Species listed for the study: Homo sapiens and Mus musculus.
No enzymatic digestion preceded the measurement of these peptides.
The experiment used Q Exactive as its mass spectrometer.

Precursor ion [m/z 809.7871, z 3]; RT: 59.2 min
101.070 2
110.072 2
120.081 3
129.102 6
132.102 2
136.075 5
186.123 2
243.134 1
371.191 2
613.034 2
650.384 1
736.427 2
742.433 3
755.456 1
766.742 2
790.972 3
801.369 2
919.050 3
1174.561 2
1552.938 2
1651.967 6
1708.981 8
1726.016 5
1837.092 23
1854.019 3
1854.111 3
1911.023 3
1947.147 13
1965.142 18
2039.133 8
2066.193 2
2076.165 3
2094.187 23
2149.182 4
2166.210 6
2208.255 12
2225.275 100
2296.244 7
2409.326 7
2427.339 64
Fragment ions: 132.102 = y1 +L | 2225.275 = y20 | 742.433 = y20+++ | 1854.019 = b17 | 1911.023 = b18 +G | 2039.133 = b19 +K | 2296.244 = b21 +QE | 243.134 = y2-H2O | 371.191 = y3-H2O | 2208.255 = y20-NH3 | 2149.182 = b20-H2O | 2427.339 = prec | 101.070 = immonium Q | 120.081 = immonium F
Plausible peptides:
* SDPRLRQFLQKSLAAAAGKQEL, probability 0.60